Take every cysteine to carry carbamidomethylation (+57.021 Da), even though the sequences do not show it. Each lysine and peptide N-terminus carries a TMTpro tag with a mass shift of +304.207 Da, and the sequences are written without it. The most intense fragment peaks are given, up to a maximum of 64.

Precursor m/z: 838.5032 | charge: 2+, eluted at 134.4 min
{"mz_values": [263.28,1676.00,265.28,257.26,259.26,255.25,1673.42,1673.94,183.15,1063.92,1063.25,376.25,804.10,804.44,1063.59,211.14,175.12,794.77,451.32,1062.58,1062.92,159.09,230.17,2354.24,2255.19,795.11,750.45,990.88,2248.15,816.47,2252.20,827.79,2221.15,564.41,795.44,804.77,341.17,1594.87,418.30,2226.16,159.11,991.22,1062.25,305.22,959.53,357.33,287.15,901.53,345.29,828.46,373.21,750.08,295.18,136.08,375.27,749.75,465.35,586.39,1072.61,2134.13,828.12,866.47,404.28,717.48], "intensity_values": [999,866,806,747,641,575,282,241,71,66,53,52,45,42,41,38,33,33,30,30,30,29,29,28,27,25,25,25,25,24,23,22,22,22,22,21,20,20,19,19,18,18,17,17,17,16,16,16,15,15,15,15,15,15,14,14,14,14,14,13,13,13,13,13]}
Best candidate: LSVLGAITSVQQR - 90%
Modified residues: only the fixed ones
Elemental formula: C67[13C]7H131N19[15N]2O22
Monoisotopic mass: 1674.9953 Da
Precursor error: -2.1 ppm
Backbone bonds with an ion: 4 of 12
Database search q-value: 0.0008
Neutral mass: 1674.992 Da
Residues whose order the peaks leave open: S2-V3, G5-Q12
Ion assignments:
y1: 175.12
intact tag: 305.22
b1: 418.30
b3-H2O: 586.39
b4: 717.48
y9: 959.53
y10: 1072.61
prec: 1676.00

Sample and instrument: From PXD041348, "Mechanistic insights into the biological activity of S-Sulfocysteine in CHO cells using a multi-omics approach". Species sampled: Cricetulus griseus. Protease used: trypsin. The experiment used timsTOF Pro as its mass spectrometer.